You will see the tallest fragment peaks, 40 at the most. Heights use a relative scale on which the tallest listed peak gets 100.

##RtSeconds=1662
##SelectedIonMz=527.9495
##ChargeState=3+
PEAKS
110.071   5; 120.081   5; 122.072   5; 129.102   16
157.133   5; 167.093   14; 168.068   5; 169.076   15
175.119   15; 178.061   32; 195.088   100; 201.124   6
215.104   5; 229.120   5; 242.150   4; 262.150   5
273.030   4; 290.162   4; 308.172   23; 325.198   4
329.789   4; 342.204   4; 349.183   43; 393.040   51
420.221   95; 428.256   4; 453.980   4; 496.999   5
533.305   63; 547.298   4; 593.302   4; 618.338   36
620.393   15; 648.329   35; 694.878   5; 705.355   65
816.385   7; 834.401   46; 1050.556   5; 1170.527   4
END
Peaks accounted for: 175.119 (y1), 262.150 (y2), 349.183 (y3), 420.221 (y4), 533.305 (y5), 648.329 (y6), 705.355 (y7), 834.401 (y8), 195.088 (b2), 308.172 (b3), 620.393 (b6), 816.385 (y8-H2O), 290.162 (b3-H2O), 167.093 (a2), 201.124 (int. DL-CO), 229.120 (int. DL), 242.150 (int. LQ), 110.071 (H immonium)
Peptide call: GHIKALQEGDLASSR
Conf.: 99%
Modified residues: none
Formula: C66H112N22O23
Precursor mass error: -0.3 ppm
Protein match: Exocyst complex component 1 (EXOC1, Q9NV70)
Location: 285-299
Precursor neutral mass: 1580.827 Da

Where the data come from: Origin (species): Homo sapiens. Protein cleavage by trypsin. Fragmentation type: HCD.